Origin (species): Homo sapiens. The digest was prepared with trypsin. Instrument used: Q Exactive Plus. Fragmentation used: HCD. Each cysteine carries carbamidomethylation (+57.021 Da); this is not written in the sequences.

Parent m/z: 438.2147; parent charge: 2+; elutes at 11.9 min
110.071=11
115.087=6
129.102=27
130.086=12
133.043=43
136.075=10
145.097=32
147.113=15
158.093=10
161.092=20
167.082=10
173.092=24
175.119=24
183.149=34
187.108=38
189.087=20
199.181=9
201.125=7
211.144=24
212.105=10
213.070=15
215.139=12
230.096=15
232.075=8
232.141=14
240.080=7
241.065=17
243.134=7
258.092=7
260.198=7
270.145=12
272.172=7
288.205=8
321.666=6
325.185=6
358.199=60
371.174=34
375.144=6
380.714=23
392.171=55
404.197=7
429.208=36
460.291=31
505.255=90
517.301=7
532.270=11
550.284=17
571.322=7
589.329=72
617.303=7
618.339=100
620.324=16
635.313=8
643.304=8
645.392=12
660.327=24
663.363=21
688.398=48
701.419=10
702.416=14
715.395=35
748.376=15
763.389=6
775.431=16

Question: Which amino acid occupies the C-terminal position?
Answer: R, arginine.

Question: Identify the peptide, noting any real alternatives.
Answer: CPLICGR (high, 99%)

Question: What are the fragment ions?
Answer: 133.043 -> a1, 158.093 -> y1-NH3, 175.119 -> y1, 183.149 -> int PL-CO, 211.144 -> int PL, 230.096 -> a2, 232.141 -> y2, 240.080 -> b2-H2O, 258.092 -> b2, 358.199 -> y6^2, 371.174 -> b3, 375.144 -> y3-NH3, 392.171 -> y3, 429.208 -> parent-H2O^2, 505.255 -> y4, 618.339 -> y5, 715.395 -> y6

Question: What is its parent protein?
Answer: Transcriptional repressor NF-X1 (NFX1, Q12986), residues 711 to 717.

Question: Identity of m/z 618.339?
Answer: Ion y5 is the peak at m/z 618.339: the last 5 residues (LICGR), charge 1+.

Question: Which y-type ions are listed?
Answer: y1, y2, y3, y4, y5 and y6.

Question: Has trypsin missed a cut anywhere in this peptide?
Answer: No missed cleavages.